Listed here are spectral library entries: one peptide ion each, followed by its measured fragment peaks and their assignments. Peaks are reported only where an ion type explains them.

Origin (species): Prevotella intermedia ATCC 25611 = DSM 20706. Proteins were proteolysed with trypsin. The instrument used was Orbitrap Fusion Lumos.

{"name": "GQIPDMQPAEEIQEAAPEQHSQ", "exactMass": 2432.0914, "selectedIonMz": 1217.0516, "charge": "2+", "peaks": [[169.06, 107, "b_2-NH3"], [186.09, 522, "b_2"], [213.09, 221, "internal PD"], [329.14, 68, "internal QEA"], [344.13, 214, "internal PDM"], [353.16, 62, "y_3-H2O"], [371.17, 208, "y_3"], [400.18, 55, "internal QEAA"], [427.18, 121, "internal PAEE"], [472.19, 431, "internal PDMQ"], [482.19, 60, "y_4-NH3"], [492.22, 84, "internal PEQH"], [499.23, 68, "y_4"], [540.27, 71, "internal PAEEI"], [579.25, 109, "internal PEQHS"], [707.31, 100, "y_6-H2O"], [725.32, 999, "y_6"], [796.36, 308, "y_7"], [996.44, 80, "y_9"], [1107.47, 136, "y_10-NH3"], [1124.50, 173, "y_10"], [1237.59, 82, "y_11"], [1566.71, 66, "b_14"], [1663.75, 536, "y_15"]]}
Certainty: 99%

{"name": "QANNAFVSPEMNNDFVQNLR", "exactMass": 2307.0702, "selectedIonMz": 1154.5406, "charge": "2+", "peaks": [[175.12, 214, "y_1"], [288.20, 140, "y_2"], [300.13, 286, "internal ANN"], [411.16, 143, "b_4-NH3"], [481.21, 157, "b_5-H2O"], [482.20, 802, "b_5-NH3"], [530.31, 130, "y_4"], [629.26, 195, "b_6-NH3"], [776.44, 243, "y_6"], [1119.55, 163, "y_9"], [1250.60, 160, "y_10"], [1459.65, 212, "y_12-NH3"], [1476.69, 999, "y_12"], [1563.72, 981, "y_13"], [1662.78, 351, "y_14"], [1663.79, 391, "y_14 13C"], [1809.86, 301, "y_15"]]}
Certainty: 99%

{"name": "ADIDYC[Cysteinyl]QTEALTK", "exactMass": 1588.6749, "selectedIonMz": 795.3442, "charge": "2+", "peaks": [[129.10, 326, "y_1-H2O"], [130.09, 268, "y_1-NH3"], [136.08, 474, "Y immonium"], [147.11, 226, "y_1"], [159.08, 174, "a_2"], [187.07, 489, "b_2"], [201.12, 252, "internal DI-CO"], [229.12, 546, "internal DI"], [230.15, 137, "y_2-H2O"], [248.16, 496, "y_2"], [251.10, 306, "internal DY-CO"], [272.16, 94, "a_3"], [279.10, 125, "internal DY"], [300.15, 224, "b_3"], [344.14, 283, "internal DID"], [361.24, 160, "y_3"], [415.18, 488, "b_4"], [432.28, 298, "y_4"], [561.32, 240, "y_5"], [578.24, 165, "b_5"], [629.17, 97, "internal DYC[Cysteinyl]Q"], [662.37, 504, "y_6"], [773.41, 260, "y_7-NH3"], [790.43, 322, "y_7"], [1012.44, 999, "y_8"], [1175.51, 722, "y_9"], [1272.52, 214, "y_10-H2O"], [1290.53, 839, "y_10"]]}
Certainty: 90%

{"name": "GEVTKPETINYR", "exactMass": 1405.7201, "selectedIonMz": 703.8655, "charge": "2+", "peaks": [[175.12, 31, "y_1"], [187.07, 107, "b_2"], [201.12, 65, "internal VT"], [212.14, 55, "internal TK-H2O"], [230.15, 239, "internal TK"], [286.14, 81, "b_3"], [387.19, 113, "b_4"], [446.73, 44, "y_7²⁺"], [510.77, 35, "y_8²⁺"], [561.30, 38, "y_9²⁺"], [610.84, 44, "y_10²⁺"], [666.36, 52, "y_5"], [892.45, 999, "y_7"], [1020.54, 111, "y_8"], [1121.59, 124, "y_9"]]}
Certainty: 99%